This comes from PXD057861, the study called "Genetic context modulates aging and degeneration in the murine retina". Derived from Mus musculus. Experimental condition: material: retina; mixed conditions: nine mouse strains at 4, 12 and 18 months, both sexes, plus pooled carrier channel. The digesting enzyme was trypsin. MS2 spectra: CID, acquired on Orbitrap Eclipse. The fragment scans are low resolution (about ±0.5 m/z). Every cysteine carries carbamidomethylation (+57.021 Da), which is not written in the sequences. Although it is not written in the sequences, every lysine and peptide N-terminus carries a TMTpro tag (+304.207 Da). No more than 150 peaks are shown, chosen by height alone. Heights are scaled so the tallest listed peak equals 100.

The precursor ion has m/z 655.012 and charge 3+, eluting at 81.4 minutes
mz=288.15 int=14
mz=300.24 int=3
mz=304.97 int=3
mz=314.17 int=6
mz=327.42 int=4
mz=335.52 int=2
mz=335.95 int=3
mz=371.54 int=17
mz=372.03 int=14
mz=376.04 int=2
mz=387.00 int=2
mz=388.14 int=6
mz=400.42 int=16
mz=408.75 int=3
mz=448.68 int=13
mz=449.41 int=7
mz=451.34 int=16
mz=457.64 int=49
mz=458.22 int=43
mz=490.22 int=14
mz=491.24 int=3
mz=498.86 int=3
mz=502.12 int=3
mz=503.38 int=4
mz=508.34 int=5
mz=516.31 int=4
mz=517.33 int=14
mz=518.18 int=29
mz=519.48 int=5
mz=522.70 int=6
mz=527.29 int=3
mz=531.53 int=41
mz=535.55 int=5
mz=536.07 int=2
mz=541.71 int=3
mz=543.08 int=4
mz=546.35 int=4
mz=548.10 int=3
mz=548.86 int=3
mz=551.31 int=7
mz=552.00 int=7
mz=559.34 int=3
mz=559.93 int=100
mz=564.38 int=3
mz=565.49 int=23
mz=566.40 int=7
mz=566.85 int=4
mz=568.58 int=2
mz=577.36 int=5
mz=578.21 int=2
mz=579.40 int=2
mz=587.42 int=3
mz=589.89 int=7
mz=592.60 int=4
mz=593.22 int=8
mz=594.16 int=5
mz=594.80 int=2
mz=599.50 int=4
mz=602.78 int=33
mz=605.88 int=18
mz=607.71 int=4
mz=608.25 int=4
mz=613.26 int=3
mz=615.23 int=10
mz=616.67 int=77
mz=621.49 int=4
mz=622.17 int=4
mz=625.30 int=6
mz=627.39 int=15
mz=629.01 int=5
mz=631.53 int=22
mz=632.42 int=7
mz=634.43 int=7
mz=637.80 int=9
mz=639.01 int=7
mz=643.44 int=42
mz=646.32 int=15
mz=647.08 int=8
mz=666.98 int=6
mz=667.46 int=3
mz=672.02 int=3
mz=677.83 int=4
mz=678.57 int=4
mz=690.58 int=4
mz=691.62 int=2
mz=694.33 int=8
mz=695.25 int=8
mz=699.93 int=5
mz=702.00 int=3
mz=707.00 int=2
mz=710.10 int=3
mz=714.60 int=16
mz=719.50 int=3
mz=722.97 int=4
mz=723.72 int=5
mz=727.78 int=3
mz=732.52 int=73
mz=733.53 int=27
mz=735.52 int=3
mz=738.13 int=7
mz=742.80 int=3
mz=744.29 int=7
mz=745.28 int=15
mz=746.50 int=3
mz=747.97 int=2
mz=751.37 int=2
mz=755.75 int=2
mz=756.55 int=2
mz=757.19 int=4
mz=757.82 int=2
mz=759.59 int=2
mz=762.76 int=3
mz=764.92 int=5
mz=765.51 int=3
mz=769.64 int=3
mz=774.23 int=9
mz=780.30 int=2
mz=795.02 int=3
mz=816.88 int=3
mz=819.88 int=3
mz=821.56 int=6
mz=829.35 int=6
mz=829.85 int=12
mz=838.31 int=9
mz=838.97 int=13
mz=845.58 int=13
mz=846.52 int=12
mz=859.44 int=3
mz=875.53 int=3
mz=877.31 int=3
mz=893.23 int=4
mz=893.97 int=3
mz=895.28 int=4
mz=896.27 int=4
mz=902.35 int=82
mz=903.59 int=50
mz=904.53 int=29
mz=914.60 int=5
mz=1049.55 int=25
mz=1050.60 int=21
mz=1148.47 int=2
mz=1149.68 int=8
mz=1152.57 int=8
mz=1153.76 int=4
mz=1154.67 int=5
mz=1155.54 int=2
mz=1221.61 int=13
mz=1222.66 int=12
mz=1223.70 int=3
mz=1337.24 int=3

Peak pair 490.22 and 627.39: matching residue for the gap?
Gap: 137.17 | Match: histidine (H) | Residue mass: 137.06

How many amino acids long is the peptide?
The peptide has 15 residues.

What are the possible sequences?
ANHDGDFGITLTELR (99%)

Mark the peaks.
288.15 y2, 518.18 y4, 631.53 y5, 732.52 y6, 845.58 y7, 902.35 y8, 1049.55 y9, 1221.61 y11, 490.22 b2, 627.39 b3, 372.03 b4²⁺, 400.42 b5²⁺, 457.64 b6²⁺, 531.53 b7²⁺, 559.93 b8²⁺, 616.67 b9²⁺, 774.23 b12²⁺, 838.31 b13²⁺, 491.24 b2 iso1, 632.42 y5 iso1, 733.53 y6 iso1, 1050.60 y9 iso1, 1222.66 y11 iso1

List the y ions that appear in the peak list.
y2, y4, y5, y6, y7, y8, y9 and y11.

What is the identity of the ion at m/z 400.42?
The m/z 400.42 peak is b5²⁺, meaning the first 5 residues (ANHDG), charge 2+.

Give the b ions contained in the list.
b2, b3, b4, b5, b6, b7, b8, b9, b12 and b13.